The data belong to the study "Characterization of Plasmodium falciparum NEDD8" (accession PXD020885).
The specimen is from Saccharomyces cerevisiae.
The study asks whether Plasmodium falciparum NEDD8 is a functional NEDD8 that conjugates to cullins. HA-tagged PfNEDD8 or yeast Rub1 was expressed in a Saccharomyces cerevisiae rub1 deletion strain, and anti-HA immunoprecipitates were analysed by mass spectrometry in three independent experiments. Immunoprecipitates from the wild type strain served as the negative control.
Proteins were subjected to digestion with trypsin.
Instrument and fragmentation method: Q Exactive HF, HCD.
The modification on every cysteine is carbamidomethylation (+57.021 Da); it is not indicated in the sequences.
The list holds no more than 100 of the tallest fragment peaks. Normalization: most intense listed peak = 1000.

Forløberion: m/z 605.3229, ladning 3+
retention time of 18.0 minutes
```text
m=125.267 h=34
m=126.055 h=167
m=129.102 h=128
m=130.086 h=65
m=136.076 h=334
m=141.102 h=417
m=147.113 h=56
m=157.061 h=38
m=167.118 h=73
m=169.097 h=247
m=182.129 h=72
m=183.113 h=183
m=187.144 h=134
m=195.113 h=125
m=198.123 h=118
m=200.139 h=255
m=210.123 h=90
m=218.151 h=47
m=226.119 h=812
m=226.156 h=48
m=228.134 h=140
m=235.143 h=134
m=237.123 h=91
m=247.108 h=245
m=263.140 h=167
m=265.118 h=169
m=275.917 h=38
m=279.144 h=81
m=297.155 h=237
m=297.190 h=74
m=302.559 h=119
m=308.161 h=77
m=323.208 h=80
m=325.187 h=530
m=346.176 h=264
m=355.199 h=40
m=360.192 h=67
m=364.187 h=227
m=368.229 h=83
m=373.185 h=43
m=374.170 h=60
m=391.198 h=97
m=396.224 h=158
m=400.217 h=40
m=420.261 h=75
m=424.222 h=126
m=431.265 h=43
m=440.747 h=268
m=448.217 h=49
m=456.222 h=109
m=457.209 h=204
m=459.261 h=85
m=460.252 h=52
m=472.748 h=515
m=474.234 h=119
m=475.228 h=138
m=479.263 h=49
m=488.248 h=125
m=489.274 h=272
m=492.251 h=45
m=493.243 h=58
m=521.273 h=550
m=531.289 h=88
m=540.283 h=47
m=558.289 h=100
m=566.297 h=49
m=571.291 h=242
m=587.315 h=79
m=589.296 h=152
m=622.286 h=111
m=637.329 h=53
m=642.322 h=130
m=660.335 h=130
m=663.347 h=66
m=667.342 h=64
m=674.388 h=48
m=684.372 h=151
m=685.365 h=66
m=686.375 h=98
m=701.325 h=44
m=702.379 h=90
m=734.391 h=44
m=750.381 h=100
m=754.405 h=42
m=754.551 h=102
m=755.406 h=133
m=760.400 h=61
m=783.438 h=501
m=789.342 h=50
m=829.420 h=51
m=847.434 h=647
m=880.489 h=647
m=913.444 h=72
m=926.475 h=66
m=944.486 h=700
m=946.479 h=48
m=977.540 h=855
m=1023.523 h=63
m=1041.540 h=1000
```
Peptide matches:
* APQVYTIPPPKEQM[+15.9949]AK 99%
Theoretical neutral mass: 1812.9444 Da; Precursor error: +1.4 ppm; Explained intensity: 65%; Cleavages seen: 12 of 15; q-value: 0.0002; Residues whose order the peaks leave open: A1-P2, Y5-T6, Q13-M14
Peak assignments:
- y1-H2O+, 129.102
- y1-NH3+, 130.086
- imm Y, 136.076
- a2+, 141.102
- y1+, 147.113
- b2+, 169.097
- y2-H2O+, 200.139
- y2+, 218.151
- b3-H2O+, 279.144
- b3+, 297.155
- int. PPK, 323.208
- int. PQV, 325.187
- int. VYT-H2O, 346.176
- int. PKE, 355.199
- int. VYT, 364.187
- a4+, 368.229
- int. QVY, 391.198
- b4+, 396.224
- int. PPPK, 420.261
- y7++, 424.222
- y8-CH4SO++, 440.747
- y8++, 472.748
- int. PQVY, 488.248
- y9-CH4SO++, 489.274
- y4+, 493.243
- y9++, 521.273
- y5-CH4SO+, 558.289
- int. PQVYT, 589.296
- y5+, 622.286
- b6-H2O+, 642.322
- b6+, 660.335
- int. PKEQM[+15.9949]A, 701.325
- int. PQVYTI, 702.379
- y6+, 750.381
- b7-H2O+, 755.406
- y7-CH4SO+, 783.438
- y7-H2O+, 829.420
- y7+, 847.434
- y8-CH4SO+, 880.489
- y8-H2O+, 926.475
- y8+, 944.486
- y9-CH4SO+, 977.540
- y9-H2O+, 1023.523
- y9+, 1041.540